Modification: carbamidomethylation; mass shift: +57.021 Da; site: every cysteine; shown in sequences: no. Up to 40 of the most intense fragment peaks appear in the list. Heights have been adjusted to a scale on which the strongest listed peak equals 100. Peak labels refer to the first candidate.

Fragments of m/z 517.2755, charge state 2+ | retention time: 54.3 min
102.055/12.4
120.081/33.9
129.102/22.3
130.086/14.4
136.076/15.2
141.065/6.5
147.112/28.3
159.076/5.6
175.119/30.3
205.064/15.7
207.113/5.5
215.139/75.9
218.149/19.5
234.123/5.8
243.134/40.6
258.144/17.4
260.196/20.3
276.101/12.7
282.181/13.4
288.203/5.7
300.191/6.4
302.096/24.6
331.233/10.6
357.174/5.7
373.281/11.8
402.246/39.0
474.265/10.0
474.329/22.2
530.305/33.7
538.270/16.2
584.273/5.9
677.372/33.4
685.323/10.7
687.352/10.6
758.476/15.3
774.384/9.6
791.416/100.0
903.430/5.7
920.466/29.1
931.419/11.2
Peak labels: {"791.416": "y6", "215.139": "a2", "243.134": "b2", "402.246": "y3", "120.081": "immonium F", "530.305": "y4", "677.372": "y5", "175.119": "y1", "920.466": "y7", "102.055": "immonium E", "774.384": "y6-NH3", "357.174": "b3", "288.203": "y2", "903.430": "y7-NH3"}
Sequences that fit:
1. LENFQNIR - 0.99
Modified residues: none
Elemental formula: C45H72N14O14
Monoisotopic mass: 1032.5352 Da
Explained intensity: 56%
From protein: DNA repair protein RecN (BSQ49_06800, A0A3Q8CKE1)
Organism: Liquorilactobacillus hordei
Precursor neutral mass: 1032.536 Da

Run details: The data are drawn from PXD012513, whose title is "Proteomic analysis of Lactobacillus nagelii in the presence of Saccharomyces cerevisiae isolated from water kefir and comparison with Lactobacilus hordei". Sample details: organism: Liquorilactobacillus hordei; strain: TMW 1.1822; material: whole culture cells; treatment: none (single culture); time: 10 hour; medium: water kefir medium. Proteolysis: trypsin. Tandem mass spectra were obtained on Q Exactive HF by means of HCD fragmentation.